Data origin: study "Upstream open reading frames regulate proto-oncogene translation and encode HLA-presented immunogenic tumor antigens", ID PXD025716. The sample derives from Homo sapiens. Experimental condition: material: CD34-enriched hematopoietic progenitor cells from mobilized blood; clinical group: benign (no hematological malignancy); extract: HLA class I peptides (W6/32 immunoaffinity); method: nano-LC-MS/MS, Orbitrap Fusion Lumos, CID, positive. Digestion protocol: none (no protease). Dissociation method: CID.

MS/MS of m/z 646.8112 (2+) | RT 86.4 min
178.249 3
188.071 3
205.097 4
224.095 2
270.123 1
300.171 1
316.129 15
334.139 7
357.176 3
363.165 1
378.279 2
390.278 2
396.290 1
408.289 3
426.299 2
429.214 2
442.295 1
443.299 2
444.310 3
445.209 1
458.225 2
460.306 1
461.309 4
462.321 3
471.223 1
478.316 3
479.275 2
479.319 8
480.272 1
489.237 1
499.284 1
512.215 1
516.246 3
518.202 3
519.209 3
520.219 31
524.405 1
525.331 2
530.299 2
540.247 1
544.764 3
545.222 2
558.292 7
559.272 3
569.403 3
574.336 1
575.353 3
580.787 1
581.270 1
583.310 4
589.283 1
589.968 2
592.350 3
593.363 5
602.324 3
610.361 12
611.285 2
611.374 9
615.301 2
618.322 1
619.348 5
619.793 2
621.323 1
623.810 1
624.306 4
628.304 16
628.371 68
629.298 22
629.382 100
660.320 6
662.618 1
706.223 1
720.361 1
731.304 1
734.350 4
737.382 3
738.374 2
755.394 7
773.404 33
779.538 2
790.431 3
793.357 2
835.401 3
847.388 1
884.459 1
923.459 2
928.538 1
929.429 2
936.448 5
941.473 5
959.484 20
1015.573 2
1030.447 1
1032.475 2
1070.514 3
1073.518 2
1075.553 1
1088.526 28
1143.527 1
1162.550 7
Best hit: QEVTTTLWEW (99%)
Modified residues: none
Formula: C60H85N13O19
Calculated mass: 1291.6085 Da
Precursor mass error: -0.5 ppm
Share of listed intensity explained: 32%
Cleavages seen: 7 of 9
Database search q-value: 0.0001
Protein match: Dedicator of cytokinesis protein 2 (DOCK2, Q92608)
Position in protein: 89-98
Protein's organism: Homo sapiens
Measured neutral mass: 1291.608 Da
Order taken from the database: Q1-V3
What each peak is: 205.097 y(1), 316.129 y(2)-H2O, 334.139 y(2), 357.176 b(3), 429.214 int LWE, 458.225 b(4), 520.219 y(3), 559.272 b(5), 660.320 b(6), 734.350 y(5), 755.394 b(7)-H2O, 773.404 b(7), 835.401 y(6), 936.448 y(7), 941.473 b(8)-H2O, 959.484 b(8), 1070.514 b(9)-H2O, 1088.526 b(9)